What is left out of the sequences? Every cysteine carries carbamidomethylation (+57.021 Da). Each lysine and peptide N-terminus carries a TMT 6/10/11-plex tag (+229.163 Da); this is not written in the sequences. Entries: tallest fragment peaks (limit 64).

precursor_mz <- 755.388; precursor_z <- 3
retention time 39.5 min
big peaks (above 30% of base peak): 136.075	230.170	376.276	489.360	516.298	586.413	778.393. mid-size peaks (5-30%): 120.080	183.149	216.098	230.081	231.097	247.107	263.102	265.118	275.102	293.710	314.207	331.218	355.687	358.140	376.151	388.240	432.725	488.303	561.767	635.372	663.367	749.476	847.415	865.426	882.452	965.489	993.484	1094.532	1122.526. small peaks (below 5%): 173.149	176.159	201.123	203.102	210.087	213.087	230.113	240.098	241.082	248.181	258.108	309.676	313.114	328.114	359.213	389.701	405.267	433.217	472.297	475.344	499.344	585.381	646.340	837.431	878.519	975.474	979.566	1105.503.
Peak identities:
- 120.08: Imm-F
- 136.08: Imm-Y
- 203.10: int. TE-CO
- 213.09: int. TE-H2O
- 216.10: int. SQ
- 230.11: int. QE-CO
- 230.17: cleaved tag
- 231.10: int. TE
- 240.10: int. QE-H2O
- 247.11: int. YT-H2O
- 258.11: int. QE
- 263.10: int. FD
- 265.12: int. YT
- 293.71: y3++
- 331.22: b1
- 376.28: y1
- 388.24: b2
- 488.30: a3
- 489.36: y2
- 516.30: b3
- 586.41: y3
- 635.37: a4
- 646.34: b4-NH3
- 663.37: b4
- 749.48: y4
- 778.39: b5
- 837.43: a6
- 847.42: b6-H2O
- 865.43: b6
- 878.52: y5
- 965.49: a7
- 975.47: b7-H2O
- 979.57: y6
- 993.48: b7
- 1094.53: a8
- 1105.50: b8-NH3
- 1122.53: b8
Best match: TGQFDSQEYTEYPLK
Certainty: 99%
Theoretical neutral mass: 2263.1414 Da; Intensity explained: 85%; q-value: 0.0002; Measured neutral mass: 2263.142 Da

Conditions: Sample from Rattus norvegicus. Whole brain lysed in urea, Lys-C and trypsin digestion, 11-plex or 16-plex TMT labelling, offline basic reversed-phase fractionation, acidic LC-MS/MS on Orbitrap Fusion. Experimental condition: material: whole brain. Proteolysis was carried out with trypsin. Spectra were recorded on Orbitrap Fusion using HCD fragmentation.